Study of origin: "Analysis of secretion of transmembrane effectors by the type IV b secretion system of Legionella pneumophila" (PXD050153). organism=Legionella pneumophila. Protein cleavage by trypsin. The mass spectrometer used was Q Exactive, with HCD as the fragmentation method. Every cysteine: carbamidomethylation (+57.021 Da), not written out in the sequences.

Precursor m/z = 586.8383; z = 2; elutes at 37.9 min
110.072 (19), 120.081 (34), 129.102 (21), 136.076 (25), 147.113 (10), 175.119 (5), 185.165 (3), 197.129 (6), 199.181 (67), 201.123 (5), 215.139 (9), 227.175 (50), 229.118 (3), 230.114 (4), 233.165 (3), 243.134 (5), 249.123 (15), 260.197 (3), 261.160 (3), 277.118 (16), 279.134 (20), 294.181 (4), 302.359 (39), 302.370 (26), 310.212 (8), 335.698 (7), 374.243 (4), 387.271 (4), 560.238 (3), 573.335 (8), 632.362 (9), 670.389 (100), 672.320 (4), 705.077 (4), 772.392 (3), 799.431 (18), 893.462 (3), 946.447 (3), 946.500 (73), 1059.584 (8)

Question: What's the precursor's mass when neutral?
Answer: 1171.662 Da, found by subtracting 1.00728 from the m/z and multiplying the difference by 2.

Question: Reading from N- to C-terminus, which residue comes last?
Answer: Arginine (R)

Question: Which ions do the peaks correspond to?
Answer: immonium F at 120.081, y1 at 175.119, a2 at 199.181, internal-EV-CO at 201.123, b2 at 227.175, internal-EV at 229.118, internal-LF-CO at 233.165, internal-FE-CO at 249.123, internal-LF at 261.160, internal-FE at 277.118, y6 2+ at 335.698, b3 at 374.243, y3 at 387.271, y5 at 573.335, y6 at 670.389, y7 at 799.431, y8 at 946.500, y9 at 1059.584

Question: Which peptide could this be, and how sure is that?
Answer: ILFEPGEVIR 0.99

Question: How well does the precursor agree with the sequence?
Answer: Calculated m/z: 586.8373; error: +1.7 ppm.

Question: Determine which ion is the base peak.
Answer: Peak m/z 670.389 -> y6: the last 6 residues (PGEVIR), charge 1+.

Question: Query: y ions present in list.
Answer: y1, y3, y5, y6, y7, y8 and y9.

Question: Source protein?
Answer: Transcription termination/antitermination protein NusG (nusG, A0A2S6F5I9), residues 129 to 138.